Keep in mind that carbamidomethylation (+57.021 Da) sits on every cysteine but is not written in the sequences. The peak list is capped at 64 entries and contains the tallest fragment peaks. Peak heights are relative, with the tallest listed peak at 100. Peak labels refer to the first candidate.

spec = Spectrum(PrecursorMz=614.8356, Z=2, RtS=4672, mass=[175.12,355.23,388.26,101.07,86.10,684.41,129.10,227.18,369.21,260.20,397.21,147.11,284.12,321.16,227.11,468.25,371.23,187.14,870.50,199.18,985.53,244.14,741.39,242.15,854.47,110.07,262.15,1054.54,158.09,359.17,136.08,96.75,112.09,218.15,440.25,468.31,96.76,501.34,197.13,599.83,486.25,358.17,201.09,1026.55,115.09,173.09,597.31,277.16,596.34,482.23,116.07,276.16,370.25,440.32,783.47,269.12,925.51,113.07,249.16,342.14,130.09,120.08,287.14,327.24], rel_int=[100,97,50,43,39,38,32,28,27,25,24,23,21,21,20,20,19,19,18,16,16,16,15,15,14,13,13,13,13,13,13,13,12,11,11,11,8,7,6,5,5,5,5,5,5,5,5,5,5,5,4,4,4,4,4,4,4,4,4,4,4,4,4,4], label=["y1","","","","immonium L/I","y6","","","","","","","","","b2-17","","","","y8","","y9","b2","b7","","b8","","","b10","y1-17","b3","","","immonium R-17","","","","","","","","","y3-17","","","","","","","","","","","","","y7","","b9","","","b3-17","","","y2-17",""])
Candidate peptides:
  SRDSVPVLAER (very high, 99%)
Modifications: none | Error: -0.4 ppm | Intensity explained: 34% | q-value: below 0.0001 | Precursor neutral mass: 1227.657 Da | Residues whose order the peaks leave open: S1-R2, P6-V7

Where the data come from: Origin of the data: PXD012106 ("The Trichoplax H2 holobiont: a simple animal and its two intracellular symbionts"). The sample derives from Trichoplax sp. H2. The sample: material: whole animals. Protein digestion was performed with trypsin. How were the spectra acquired? On Q Exactive, using HCD.